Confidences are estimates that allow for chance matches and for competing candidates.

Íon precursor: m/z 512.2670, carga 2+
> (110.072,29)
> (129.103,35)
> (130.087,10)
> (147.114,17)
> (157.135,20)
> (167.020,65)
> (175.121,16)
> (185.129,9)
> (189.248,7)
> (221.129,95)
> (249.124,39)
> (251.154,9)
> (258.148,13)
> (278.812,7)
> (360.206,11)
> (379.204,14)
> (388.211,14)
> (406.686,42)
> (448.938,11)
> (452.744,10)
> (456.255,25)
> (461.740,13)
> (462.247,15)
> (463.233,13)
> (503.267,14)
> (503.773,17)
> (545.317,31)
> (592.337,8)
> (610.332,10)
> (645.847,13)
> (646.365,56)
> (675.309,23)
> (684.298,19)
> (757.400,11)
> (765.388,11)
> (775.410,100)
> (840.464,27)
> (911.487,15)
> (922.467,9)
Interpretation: TFETGKGQR
Match confidence: near certain, 99%
Next best: none close
Modifications: none; Chemical formula: C43H70N14O15; Monoisotopic mass: 1022.5145 Da; Explained intensity: 50%; Bond coverage: 6 of 8; Source protein: histidine kinase (C3Y92_14605, A0A4P6HMD4); Location: 233-241; Observed mass: 1022.519 Da
Annotation:
y1: 175.121
a2: 221.129
b2: 249.124
y3: 360.206
y7-H2O²⁺: 379.204
y7²⁺: 388.211
y8-H2O²⁺: 452.744
y8²⁺: 461.740
parent-H2O²⁺: 503.267
parent-H2O²⁺ M+1: 503.773
y5: 545.317
y6: 646.365
y7-H2O: 757.400
y7: 775.410
y8: 922.467

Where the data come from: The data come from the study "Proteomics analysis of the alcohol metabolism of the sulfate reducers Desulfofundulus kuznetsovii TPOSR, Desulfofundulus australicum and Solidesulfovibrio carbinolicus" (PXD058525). Conditions of this sample: material: cells; genotype: wild type; treatment: electron donor: methanol; dose: 20 mM; medium: sulfate basal medium with cobalt and vitamin B12; time: mid-exponential phase. The proteins were cleaved with trypsin. Note that the data were acquired on Orbitrap Exploris 480 with HCD fragmentation.